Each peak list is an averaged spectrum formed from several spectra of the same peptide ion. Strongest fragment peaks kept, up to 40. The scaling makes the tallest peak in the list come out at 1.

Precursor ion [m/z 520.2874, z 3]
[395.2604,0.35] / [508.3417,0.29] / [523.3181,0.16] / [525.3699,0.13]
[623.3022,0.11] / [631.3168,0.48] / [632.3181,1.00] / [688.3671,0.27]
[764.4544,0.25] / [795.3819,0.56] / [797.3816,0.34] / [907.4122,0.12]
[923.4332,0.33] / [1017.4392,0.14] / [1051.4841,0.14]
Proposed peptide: LALPIQQYIEENK - confident, 99%
PTMs: none; Formula: C71H115N17O22; Theoretical neutral mass: 1557.8403 Da; Share of listed intensity explained: 73%
Peak assignments:
[395.2604,0.35] (b4) / [508.3417,0.29] (b5) / [523.3181,0.16] (unknown) / [525.3699,0.13] (unknown)
[623.3022,0.11] (unknown) / [631.3168,0.48] (y10++) / [632.3181,1.00] (y5) / [688.3671,0.27] (unknown)
[764.4544,0.25] (b7) / [795.3819,0.56] (y6) / [797.3816,0.34] (unknown) / [907.4122,0.12] (unknown)
[923.4332,0.33] (y7) / [1017.4392,0.14] (unknown) / [1051.4841,0.14] (y8)

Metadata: The sample originates from Zea mays. The spectra were recorded with CID fragmentation.